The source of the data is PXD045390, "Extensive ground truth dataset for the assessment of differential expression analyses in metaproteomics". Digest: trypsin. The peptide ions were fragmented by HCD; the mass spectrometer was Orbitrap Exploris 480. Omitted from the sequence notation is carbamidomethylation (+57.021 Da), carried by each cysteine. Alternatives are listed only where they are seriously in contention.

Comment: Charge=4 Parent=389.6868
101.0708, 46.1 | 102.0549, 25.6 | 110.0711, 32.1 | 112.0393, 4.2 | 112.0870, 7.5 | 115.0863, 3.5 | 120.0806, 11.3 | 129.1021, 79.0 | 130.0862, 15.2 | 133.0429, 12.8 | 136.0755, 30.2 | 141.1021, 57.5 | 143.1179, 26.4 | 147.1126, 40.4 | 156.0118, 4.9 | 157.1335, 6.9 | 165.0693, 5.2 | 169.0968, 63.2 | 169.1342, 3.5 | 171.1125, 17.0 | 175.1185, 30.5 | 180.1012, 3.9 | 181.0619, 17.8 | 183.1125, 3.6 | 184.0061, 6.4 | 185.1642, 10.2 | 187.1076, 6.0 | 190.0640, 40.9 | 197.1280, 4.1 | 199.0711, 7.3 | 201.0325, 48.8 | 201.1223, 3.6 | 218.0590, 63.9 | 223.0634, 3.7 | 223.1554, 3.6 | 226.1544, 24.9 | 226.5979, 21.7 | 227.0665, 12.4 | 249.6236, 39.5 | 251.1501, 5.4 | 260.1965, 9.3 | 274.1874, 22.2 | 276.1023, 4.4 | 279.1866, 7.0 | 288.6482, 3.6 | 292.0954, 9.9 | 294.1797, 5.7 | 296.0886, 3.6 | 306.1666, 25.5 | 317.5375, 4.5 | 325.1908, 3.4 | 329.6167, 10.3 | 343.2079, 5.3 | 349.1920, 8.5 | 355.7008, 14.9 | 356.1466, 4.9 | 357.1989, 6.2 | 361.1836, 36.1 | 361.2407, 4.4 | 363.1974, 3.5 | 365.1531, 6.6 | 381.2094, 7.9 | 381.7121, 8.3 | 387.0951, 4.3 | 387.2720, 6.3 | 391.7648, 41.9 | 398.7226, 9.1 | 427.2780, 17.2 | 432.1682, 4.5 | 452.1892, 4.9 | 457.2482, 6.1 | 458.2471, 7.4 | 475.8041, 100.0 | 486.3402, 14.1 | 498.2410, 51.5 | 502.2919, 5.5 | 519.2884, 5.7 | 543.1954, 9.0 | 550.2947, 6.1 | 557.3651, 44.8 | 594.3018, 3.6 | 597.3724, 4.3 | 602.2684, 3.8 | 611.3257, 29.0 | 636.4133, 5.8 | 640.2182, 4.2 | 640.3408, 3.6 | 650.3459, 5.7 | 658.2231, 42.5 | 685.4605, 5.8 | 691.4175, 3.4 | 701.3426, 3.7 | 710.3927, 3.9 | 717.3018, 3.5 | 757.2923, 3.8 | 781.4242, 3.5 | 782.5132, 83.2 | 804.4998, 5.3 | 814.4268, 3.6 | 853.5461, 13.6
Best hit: EDCRDVAVLHGER (99%)
Chemical formula: C62H102N22O23S
Error: -1.8 ppm
Share of listed intensity explained: 25%
Bond coverage: 6 of 12
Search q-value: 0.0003
Observed mass: 1554.718 Da
Fragment matches: 102.0549 a1 | 110.0711 immonium H | 112.0870 immonium R-NH3 | 133.0429 immonium C(cam) | 175.1185 y1 | 227.0665 b2-H2O | 249.6236 y4^2+ | 306.1666 y5^2+ | 329.6167 b5-H2O^2+ | 355.7008 y6^2+ | 361.1836 y3 | 387.0951 b3-H2O | 432.1682 internal-DCR | 498.2410 y4 | 543.1954 b4-H2O | 594.3018 y5-NH3 | 611.3257 y5 | 658.2231 b5-H2O | 710.3927 y6 | 757.2923 b6-H2O | 781.4242 y7
Another precursor seems to contribute: GCPAPKPVTLK (3+), giving 147.1126 y1 | 218.0590 b2 | 260.1965 y2 | 557.3651 y5 | 685.4605 y6 | 782.5132 y7 | 853.5461 y8